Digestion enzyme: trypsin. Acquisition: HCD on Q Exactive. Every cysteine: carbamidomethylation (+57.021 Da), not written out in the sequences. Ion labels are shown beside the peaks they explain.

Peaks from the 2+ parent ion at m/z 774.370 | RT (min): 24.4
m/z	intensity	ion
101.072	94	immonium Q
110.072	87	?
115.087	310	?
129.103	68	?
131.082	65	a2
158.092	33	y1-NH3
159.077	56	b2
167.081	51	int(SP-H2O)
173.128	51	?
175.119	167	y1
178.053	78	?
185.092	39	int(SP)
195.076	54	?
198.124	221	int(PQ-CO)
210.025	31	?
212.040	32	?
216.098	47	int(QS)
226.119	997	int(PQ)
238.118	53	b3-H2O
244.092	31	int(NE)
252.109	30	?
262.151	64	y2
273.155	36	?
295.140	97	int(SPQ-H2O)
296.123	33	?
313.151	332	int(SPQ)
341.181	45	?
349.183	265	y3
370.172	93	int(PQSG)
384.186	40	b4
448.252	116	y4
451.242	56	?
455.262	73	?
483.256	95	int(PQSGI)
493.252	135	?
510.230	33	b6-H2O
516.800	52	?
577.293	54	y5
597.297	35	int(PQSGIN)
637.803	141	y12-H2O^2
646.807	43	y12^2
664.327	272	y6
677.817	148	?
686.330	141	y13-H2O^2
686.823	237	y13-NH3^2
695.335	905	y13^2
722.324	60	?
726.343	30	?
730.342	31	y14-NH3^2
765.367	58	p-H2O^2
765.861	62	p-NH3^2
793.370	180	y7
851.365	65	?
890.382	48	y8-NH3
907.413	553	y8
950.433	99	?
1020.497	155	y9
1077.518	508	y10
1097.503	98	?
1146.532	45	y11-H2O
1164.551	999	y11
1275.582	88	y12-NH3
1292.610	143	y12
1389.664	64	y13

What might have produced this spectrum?
ASPQSGINESEVSSR (99%)

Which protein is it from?
Calcium-transporting ATPase (BOX15_Mlig031076g1, A0A267EDT2), residues 48 to 62 (shared; other genes: 2).

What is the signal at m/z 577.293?
The m/z 577.293 peak is y5, meaning the last 5 residues (EVSSR), charge 1+.